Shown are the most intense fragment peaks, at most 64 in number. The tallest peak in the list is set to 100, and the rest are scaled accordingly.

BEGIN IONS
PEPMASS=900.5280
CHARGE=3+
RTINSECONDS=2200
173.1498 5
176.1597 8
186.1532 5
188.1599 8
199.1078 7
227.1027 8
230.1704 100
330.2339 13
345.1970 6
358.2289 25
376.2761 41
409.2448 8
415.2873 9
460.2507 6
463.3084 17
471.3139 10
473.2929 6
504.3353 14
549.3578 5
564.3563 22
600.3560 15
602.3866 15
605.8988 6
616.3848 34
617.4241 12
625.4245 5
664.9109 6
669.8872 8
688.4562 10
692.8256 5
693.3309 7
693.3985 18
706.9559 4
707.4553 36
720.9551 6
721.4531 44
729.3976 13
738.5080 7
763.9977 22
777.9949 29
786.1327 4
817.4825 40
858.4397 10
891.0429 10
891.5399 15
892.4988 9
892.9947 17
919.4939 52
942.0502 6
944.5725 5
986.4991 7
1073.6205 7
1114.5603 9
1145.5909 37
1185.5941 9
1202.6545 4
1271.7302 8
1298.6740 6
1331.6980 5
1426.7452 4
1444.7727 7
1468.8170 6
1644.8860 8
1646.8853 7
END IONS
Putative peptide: (+229.16)-DK(+229.16)DGK(+229.16)PLLPEPEETSK(+229.16) (high, 99%)
Modifications: a TMT 6/10/11-plex tag on the N-terminus, a TMT 6/10/11-plex tag on K2, a TMT 6/10/11-plex tag on K5 and a TMT 6/10/11-plex tag on K16
Chemical formula: C109[13C]16H207N23[15N]4O37
Explained intensity: 58%
Backbone bonds with an ion: 11 of 15
Taxon: Mus musculus
Order not shown by the fragments: K2-D3, G4-K5, P9-E10, P11-E12
Fragment ions: {"internal PE-CO": 199.1078, "internal PE": 227.1027, "cleaved tag": 230.1704, "b1": 345.1970, "y1": 376.2761, "b3^2": 409.2448, "internal GK(+229.16)": 415.2873, "y6^2": 460.2507, "y2": 463.3084, "internal K(+229.16)D": 473.2929, "y3": 564.3563, "b5^2": 616.3848, "internal GK(+229.16)PL": 625.4245, "b6^2": 664.9109, "y4": 693.3985, "b7^2": 721.4531, "b8^2": 777.9949, "b3": 817.4825, "b10^2": 891.0429, "b10^2 iso1": 891.5399, "y6": 919.4939, "y13^2": 942.0502, "y8": 1145.5909, "y11": 1468.8170}

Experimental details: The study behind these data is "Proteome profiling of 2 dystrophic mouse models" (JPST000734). The biological material was derived from Mus musculus. Conditions of this sample: strain: C57BL/6 background; material: tibialis anterior muscle; health: mixed: healthy and Duchenne muscular dystrophy models; time: 16 weeks of age; multiplexed genotypes: wild type, mdx, mdx52 (3 mice each); fraction: IEF fraction 51. Digestion protease: trypsin. The peptide ions were fragmented by HCD; the mass spectrometer was Q Exactive.